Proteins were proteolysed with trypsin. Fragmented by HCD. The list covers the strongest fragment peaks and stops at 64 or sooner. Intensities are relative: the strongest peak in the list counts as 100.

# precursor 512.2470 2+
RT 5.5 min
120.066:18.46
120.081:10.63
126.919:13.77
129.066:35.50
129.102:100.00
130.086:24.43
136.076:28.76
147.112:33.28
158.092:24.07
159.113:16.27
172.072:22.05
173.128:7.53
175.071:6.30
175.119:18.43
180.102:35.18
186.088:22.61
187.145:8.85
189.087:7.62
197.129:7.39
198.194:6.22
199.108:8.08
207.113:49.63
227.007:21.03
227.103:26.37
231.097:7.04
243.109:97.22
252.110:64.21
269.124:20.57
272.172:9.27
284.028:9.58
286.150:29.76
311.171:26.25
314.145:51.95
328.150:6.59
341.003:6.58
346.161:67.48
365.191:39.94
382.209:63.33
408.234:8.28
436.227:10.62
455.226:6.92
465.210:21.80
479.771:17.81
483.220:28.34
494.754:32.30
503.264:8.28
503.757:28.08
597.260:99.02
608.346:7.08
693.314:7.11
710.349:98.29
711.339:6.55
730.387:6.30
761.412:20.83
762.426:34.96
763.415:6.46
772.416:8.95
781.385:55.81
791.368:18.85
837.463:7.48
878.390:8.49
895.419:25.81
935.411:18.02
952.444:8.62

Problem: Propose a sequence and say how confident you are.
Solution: AGNAINHPET
ID confidence: 0.90
Not ruled out: AGNALNHPET (prob. 0.10)
I/L variants: identical fragment masses.

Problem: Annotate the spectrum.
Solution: 120.066 [y1+], 346.161 [y3+], 483.220 [y4+], 597.260 [y5+], 710.349 [y6+], 781.385 [y7+], 895.419 [y8+], 952.444 [y9+], 129.066 [b2+], 243.109 [b3+], 314.145 [b4+], 231.097 [y2-H2O+], 328.150 [y3-H2O+], 465.210 [y4-H2O+], 693.314 [y6-NH3+], 878.390 [y8-NH3+], 935.411 [y9-NH3+], 286.150 [a4+], 365.191 [int INH], 436.227 [int AINH]

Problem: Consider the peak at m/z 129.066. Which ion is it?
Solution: m/z: 129.066 | Ion: b2+ | Description: the first 2 residues (AG), charge 1+

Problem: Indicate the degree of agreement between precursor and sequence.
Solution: The calculated value is m/z 512.2463, and the resulting error is +1.3 ppm.

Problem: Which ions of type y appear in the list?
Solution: y1, y3, y4, y5, y6, y7, y8 and y9.

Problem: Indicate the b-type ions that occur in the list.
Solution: b2, b3 and b4.